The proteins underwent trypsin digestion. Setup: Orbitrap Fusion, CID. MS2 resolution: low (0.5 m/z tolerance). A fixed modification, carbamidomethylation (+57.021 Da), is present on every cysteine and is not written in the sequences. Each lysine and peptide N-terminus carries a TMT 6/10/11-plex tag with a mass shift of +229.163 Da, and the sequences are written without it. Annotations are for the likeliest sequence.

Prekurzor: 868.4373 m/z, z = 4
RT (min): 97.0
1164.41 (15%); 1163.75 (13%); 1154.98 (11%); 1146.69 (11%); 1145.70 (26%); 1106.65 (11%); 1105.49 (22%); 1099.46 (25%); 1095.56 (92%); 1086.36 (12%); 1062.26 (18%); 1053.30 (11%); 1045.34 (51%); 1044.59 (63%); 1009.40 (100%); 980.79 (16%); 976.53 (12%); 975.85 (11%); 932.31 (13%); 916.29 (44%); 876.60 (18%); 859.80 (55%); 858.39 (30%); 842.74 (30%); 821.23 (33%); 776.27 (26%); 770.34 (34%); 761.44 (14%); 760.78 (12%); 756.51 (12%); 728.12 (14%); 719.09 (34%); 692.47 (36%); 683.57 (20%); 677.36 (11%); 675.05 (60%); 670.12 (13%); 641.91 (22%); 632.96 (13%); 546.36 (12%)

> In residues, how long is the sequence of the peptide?
Length: 25 residues.

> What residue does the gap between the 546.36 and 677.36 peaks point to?
Observed 131.00, residue mass 131.04, matched to methionine (M).

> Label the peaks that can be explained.
y(14)++ 1009.40, y(16)++ 1095.56, b(7) or y(15)++ 1044.59, y(8)++ 675.05, y(12)++ 916.29, b(10)++ 692.47, b(13)++ 821.23, b(6) 858.39, y(11)++ 842.74, y(17)+++ 776.27, b(8) 1145.70, b(9)++ 641.91, b(17)++ 1062.26, y(6) 876.60, y(13)++ 980.79, b(11)++ 728.12, y(17)++ 1163.75, b(12)++ 756.51, y(3) 546.36, b(8) isotope 1146.69, y(4) 677.36

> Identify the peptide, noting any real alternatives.
GEQQGEWTHTAGEFYGDKDAQMGIK
ID confidence: 99%